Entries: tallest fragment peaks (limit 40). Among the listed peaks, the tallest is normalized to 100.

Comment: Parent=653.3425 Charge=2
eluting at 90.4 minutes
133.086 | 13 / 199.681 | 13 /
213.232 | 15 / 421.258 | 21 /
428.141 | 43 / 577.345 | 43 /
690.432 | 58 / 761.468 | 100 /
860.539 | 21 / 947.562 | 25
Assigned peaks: y3 = 421.258, y5 = 577.345, y6 = 690.432, y7 = 761.468, y8 = 860.539, y9 = 947.562, b4-H2O = 428.141
Leading candidate: DDQSVALGVFVR
Reliability: 99%
Lower-ranked matches: nothing close
Molecular formula: C57H92N16O19
Backbone bonds with an ion: 6 of 11
Neutral mass: 1304.670 Da
Order not fixed by the main ion series: D1-Q3, G8-V9, F10-R12

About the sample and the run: Taxon: Microbacterium sp. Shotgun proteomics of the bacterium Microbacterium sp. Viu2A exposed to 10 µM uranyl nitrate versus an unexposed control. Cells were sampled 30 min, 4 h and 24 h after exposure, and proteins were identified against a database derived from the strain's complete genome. Conditions of this sample: strain: Viu2A. The proteins were cleaved with trypsin. The instrument used was Q Exactive HF.